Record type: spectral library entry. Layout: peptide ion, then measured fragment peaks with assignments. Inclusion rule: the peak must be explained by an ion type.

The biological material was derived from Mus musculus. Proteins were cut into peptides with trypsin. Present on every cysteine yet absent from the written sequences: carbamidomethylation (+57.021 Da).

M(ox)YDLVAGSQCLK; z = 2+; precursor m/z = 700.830
1253.62 Th, 39 y11; 1090.56 Th, 279 y10;
975.53 Th, 237 y9; 862.44 Th, 500 y8;
763.38 Th, 999 y7; 692.34 Th, 474 y6;
638.29 Th, 44 b5; 635.32 Th, 88 y5;
610.29 Th, 67 a5; 574.29 Th, 38 b5-CH4SO;
548.29 Th, 56 y4; 539.22 Th, 284 b4;
531.26 Th, 37 y4-NH3; 511.22 Th, 94 a4;
475.22 Th, 109 b4-CH4SO; 426.13 Th, 756 b3;
420.23 Th, 152 y3; 408.12 Th, 76 b3-H2O;
392.18 Th, 34 int. YDL; 362.13 Th, 134 b3-CH4SO;
311.11 Th, 424 b2; 283.11 Th, 445 a2;
260.20 Th, 43 y2; 247.11 Th, 121 b2-CH4SO;
216.10 Th, 76 int. SQ; 147.11 Th, 94 y1;
136.08 Th, 169 immonium Y; 130.09 Th, 47 y1-NH3;
129.10 Th, 122 y1-H2O; 101.07 Th, 62 immonium Q
Conf.: 99%

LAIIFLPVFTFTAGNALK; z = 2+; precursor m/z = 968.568
1525.84 Th, 150 y14; 1378.77 Th, 137 y13;
1265.69 Th, 999 y12; 1248.66 Th, 104 y12-NH3;
1069.57 Th, 127 y10; 922.49 Th, 128 y9;
674.38 Th, 104 y7; 558.37 Th, 314 b5;
530.37 Th, 129 a5; 502.30 Th, 97 y5;
445.28 Th, 536 y4; 411.30 Th, 121 b4;
383.30 Th, 101 a4; 374.24 Th, 220 int. IIF;
310.21 Th, 84 int. LPV; 298.21 Th, 468 b3;
185.13 Th, 247 b2; 147.11 Th, 99 y1;
129.10 Th, 216 y1-H2O; 120.08 Th, 816 immonium F
Conf.: 99%

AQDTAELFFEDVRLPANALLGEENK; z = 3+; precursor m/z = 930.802
1287.64 Th, 174 y23-NH3 2+; 1155.59 Th, 197 y11;
1152.61 Th, 148 y20 2+; 1088.07 Th, 130 y19 2+;
1042.52 Th, 131 b19-H2O 2+; 1031.53 Th, 245 y18 2+;
958.00 Th, 204 y17 2+; 762.93 Th, 439 y14 2+ 13C;
762.43 Th, 292 y14 2+; 689.35 Th, 253 y6;
576.26 Th, 450 y5; 417.16 Th, 183 int. DTAE;
416.18 Th, 120 b4; 399.15 Th, 215 b4-NH3;
390.20 Th, 140 y3; 372.19 Th, 715 y3-H2O;
315.13 Th, 371 b3; 298.10 Th, 150 b3-NH3;
261.16 Th, 401 y2; 200.10 Th, 853 b2;
183.08 Th, 535 b2-NH3; 147.11 Th, 226 y1;
130.09 Th, 144 y1-NH3; 129.10 Th, 446 y1-H2O;
120.08 Th, 999 immonium F; 101.07 Th, 146 immonium Q
Conf.: 99%

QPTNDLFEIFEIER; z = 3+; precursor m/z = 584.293
1082.54 Th, 65 y8; 945.42 Th, 81 b8;
935.48 Th, 118 y7; 917.47 Th, 55 y7-H2O;
806.44 Th, 222 y6; 798.38 Th, 64 b7-H2O;
693.36 Th, 676 y5; 669.32 Th, 102 b6;
652.29 Th, 103 b6-NH3; 651.31 Th, 96 b6-H2O;
556.24 Th, 72 b5; 546.29 Th, 307 y4;
539.21 Th, 280 b5-NH3; 538.22 Th, 135 b5-H2O;
528.27 Th, 55 y4-H2O; 428.18 Th, 47 int. PTND;
417.25 Th, 229 y3; 331.12 Th, 41 int. TND;
304.16 Th, 62 y2; 277.12 Th, 162 int. FE;
249.12 Th, 102 int. FE-CO; 243.13 Th, 42 int. EI;
215.14 Th, 57 int. EI-CO; 175.12 Th, 245 y1;
120.08 Th, 999 immonium F; 102.06 Th, 133 immonium E
Conf.: 99%